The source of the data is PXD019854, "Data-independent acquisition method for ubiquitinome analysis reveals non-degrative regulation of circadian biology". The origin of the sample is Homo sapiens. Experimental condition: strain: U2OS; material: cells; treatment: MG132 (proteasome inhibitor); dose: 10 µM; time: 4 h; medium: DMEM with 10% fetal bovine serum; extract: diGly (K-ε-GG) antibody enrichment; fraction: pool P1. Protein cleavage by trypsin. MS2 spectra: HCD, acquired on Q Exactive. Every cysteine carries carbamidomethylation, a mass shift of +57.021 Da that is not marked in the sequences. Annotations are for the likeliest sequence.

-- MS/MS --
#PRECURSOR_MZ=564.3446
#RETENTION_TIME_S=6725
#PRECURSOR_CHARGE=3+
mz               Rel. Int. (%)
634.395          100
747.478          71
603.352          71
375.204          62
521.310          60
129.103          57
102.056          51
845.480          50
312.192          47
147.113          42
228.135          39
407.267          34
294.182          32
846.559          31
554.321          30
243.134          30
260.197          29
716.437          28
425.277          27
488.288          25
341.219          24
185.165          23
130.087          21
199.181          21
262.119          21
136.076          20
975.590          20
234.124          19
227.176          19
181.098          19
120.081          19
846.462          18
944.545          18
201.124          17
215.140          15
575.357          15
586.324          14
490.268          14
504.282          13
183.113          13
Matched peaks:
147.113	y1 +K
260.197	y2 +L
407.267	y3 +F
521.310	y4 +N
634.395	y5 +L
747.478	y6 +L
975.590	y8 +EV
490.268	b4
603.352	b5 +L
716.437	b6 +L
845.480	b7 +E
944.545	b8 +V
129.103	y1-18
130.087	y1-17
504.282	y4-17
586.324	b5-17
575.357	a5
199.181	LL-28 internal
215.140	TL internal
227.176	LL internal
228.135	LN internal
234.124	NF-28 internal
243.134	LE internal
262.119	NF internal
294.182	PTL-18 internal
312.192	PTL internal
341.219	LLN internal
375.204	LNF internal
425.277	PTLL internal
488.288	LLNF internal
554.321	PTLLE internal
102.056	immonium E
120.081	immonium F
136.076	immonium Y
Candidate: KYPTLLEVLLNFLK
Confidence: secure
Modified residues: none; Molecular formula: C83H135N17O20; Monoisotopic mass: 1690.0069 Da; Precursor mass error: +3.0 ppm; Intensity explained: 91%; Bonds covered: 10 of 13; Residues whose order the peaks leave open: K1-T4